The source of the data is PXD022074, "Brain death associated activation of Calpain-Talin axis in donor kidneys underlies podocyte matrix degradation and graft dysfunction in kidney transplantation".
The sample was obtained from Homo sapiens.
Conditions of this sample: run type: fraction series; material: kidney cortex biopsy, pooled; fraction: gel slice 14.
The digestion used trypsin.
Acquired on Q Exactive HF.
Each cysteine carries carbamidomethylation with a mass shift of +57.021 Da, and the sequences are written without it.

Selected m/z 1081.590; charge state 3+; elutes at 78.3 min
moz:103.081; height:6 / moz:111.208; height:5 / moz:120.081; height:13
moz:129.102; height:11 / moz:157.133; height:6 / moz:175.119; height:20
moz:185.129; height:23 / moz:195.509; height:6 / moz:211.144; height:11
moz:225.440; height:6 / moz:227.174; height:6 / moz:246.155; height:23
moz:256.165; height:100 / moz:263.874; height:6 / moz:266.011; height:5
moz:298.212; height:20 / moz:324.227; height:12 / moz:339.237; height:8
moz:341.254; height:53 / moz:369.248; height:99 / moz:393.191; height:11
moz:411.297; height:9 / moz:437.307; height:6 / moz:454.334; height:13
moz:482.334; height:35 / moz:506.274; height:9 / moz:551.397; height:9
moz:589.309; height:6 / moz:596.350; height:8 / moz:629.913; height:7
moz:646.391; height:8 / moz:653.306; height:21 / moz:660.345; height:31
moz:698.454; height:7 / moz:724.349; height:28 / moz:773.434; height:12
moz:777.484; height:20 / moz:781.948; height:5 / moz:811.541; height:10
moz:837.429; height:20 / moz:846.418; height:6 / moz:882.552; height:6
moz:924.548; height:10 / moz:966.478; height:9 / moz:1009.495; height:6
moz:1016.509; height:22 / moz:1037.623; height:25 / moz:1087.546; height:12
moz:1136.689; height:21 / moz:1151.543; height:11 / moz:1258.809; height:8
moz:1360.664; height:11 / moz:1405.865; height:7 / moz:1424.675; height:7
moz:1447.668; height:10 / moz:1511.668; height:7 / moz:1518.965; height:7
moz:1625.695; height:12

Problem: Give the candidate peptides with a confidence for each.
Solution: LAALLPEPLKVIFLVNSGSEANELAM[+15.9949]LM[+15.9949]AR (99%)

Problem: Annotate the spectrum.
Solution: 256.165 = b3; 369.248 = b4; 341.254 = a4; 482.334 = b5; 660.345 = y6-64; 724.349 = y6; 185.129 = b2; 246.155 = y2; 653.306 = y5; 298.212 = internal ALL; 175.119 = y1; 837.429 = y7; 120.081 = Imm-F; 454.334 = a5; 773.434 = y7-64; 324.227 = internal LLP; 1087.546 = y10-64; 1625.695 = y15; 1151.543 = y10; 393.191 = y3; 211.144 = internal LP; 966.478 = y8; 506.274 = y4; 339.237 = internal PLK; 1258.809 = b12; 1424.675 = y13; 1518.965 = b14; 1511.668 = y14; 698.454 = internal PLKVIF; 629.913 = b12^2; 1405.865 = b13; 589.309 = y5-64; 157.133 = a2; 227.174 = internal LL